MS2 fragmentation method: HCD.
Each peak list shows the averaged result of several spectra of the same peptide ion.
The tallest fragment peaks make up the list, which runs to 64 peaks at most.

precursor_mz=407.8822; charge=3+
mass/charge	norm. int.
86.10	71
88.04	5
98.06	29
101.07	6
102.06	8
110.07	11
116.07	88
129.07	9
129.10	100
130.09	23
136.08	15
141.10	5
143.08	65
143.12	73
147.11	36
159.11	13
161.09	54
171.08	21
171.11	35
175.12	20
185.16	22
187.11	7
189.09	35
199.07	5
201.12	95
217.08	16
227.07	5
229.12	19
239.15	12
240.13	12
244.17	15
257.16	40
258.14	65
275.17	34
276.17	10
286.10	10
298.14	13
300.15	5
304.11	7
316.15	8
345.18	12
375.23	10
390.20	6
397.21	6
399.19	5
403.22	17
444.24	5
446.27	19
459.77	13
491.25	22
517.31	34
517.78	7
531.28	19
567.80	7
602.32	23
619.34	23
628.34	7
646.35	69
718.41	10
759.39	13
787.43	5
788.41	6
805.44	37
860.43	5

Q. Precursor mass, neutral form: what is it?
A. 1220.625 Da, from (m/z − 1.00728) × 3.

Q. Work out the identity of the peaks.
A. 147.11 y1; 275.17 y2; 390.20 y3; 491.25 y4; 619.34 y5; 718.41 y6; 805.44 y7; 403.22 y7 2+; 459.77 y8 2+; 567.80 y10 2+; 189.09 b2; 304.11 b3; 129.10 y1-H2O; 130.09 y1-NH3; 257.16 y2-H2O; 258.14 y2-NH3; 602.32 y5-NH3; 787.43 y7-H2O; 788.41 y7-NH3; 171.08 b2-H2O; 286.10 b3-H2O; 399.19 b4-H2O; 161.09 a2; 298.14 int. DIS-H2O; 316.15 int. DIS; 345.18 int. KTD; 444.24 int. VKTD; 86.10 L/I immonium; 88.04 D immonium; 101.07 Q immonium; 276.17 y2 13C

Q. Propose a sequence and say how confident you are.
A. STDISVKTDQK 99%